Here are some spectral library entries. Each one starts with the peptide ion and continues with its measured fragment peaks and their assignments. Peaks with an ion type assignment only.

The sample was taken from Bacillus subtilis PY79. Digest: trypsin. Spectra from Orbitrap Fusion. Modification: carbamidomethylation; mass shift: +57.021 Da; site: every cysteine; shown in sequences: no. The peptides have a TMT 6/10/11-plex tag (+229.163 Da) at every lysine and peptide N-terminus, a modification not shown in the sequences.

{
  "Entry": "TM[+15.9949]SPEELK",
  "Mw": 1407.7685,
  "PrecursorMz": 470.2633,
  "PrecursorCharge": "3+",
  "moz": [102.055, 185.092, 199.108, 227.103, 230.170, 303.223, 331.218, 356.145, 376.276, 414.255, 460.243, 478.254, 489.361, 501.288, 537.291, 547.276, 565.286, 600.393, 618.404, 727.384, 729.436, 747.446, 763.387, 791.383, 856.427, 892.430, 920.425],
  "rel_int": [63, 32, 71, 118, 425, 38, 247, 48, 999, 144, 47, 396, 559, 246, 341, 272, 566, 136, 355, 137, 221, 120, 70, 150, 74, 38, 76],
  "ion": ["E immonium", "SP internal", "PE-CO internal", "PE internal", "whole tag", "a1", "b1", "PEE internal", "y1", "b2-CH4SO", "b2-H2O", "b2", "y2", "b3-CH4SO", "a3", "b3-H2O", "b3", "y3-H2O", "y3", "b5-CH4SO", "y4-H2O", "y4", "a5", "b5", "b6-CH4SO", "a6", "b6"]
}
Chance of being right: 99%